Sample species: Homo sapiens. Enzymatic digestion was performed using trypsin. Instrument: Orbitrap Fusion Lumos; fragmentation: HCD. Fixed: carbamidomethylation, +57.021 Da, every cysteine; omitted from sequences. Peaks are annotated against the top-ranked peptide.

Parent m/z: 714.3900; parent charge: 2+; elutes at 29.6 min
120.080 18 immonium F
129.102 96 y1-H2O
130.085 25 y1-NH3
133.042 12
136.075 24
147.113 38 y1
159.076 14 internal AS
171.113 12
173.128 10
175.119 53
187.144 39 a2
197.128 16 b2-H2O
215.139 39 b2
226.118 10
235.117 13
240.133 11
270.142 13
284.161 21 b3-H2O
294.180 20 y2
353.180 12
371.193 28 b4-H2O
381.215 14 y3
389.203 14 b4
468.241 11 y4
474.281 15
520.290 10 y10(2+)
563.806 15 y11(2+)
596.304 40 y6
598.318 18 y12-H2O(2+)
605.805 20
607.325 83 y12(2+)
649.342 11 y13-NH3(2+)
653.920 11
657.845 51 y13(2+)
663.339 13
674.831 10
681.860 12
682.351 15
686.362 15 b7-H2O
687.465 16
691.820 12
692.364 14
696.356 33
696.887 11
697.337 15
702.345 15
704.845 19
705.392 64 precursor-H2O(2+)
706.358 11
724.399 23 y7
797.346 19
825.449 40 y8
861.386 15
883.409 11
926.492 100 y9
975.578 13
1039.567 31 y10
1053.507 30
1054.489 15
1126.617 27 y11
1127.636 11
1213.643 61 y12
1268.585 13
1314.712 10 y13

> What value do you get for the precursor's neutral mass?
The expression (m/z − 1.00728) × 2 evaluates to 1426.765 Da.

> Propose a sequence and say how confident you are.
* LTSSLTTKGASSFK - very strong, 99%

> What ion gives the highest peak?
The m/z 926.492 peak is y9, meaning the last 9 residues (TTKGASSFK), charge 1+.